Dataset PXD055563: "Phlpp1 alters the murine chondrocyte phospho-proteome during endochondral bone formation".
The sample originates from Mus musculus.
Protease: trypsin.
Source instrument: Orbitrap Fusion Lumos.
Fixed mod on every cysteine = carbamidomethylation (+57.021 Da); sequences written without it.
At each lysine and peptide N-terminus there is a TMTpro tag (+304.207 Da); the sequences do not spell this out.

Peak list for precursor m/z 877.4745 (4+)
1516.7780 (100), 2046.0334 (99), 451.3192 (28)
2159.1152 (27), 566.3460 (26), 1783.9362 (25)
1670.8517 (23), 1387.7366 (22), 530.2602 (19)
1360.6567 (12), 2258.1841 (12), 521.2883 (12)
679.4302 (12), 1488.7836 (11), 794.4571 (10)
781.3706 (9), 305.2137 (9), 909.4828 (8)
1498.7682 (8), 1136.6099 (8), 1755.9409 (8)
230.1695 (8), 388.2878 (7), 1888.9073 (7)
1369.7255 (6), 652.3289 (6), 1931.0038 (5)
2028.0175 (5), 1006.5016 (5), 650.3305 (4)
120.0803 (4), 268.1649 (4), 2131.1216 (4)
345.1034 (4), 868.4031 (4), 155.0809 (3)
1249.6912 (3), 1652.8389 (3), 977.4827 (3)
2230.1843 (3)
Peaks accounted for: 451.3192 y1; 566.3460 y2; 679.4302 y3; 794.4571 y4; 909.4828 y5; 1136.6099 y7; 1249.6912 y8; 521.2883 b2; 652.3289 b3; 781.3706 b4; 868.4031 b5; 1387.7366 b7; 1516.7780 b8; 1670.8517 b10; 1783.9362 b11; 1931.0038 b12; 2046.0334 b13; 2159.1152 b14; 2258.1841 b15; 1006.5016 y6-NH3; 1369.7255 b7-H2O; 1498.7682 b8-H2O; 1652.8389 b10-H2O; 2028.0175 b13-H2O; 1488.7836 a8; 1755.9409 a11; 2131.1216 a14; 2230.1843 a15; 155.0809 int(PG); 268.1649 int(PGL); 345.1034 int(NDD); 530.2602 int(PGLFD); 120.0803 immonium F; 305.2137 intact tag
Rank 1: TDMESSKEPGLFDLVIINDDLDK 99%
PTMs: only the fixed ones; Error: +0.2 ppm; Matched intensity: 93%; Cleavages seen: 18 of 22; From protein: Guanylate kinase (Guk1, Q64520); Protein positions: 154-176; Taxon: Mus musculus; Residues whose order the peaks leave open: T1-D2, S6-K7, P9-G10, I17-N18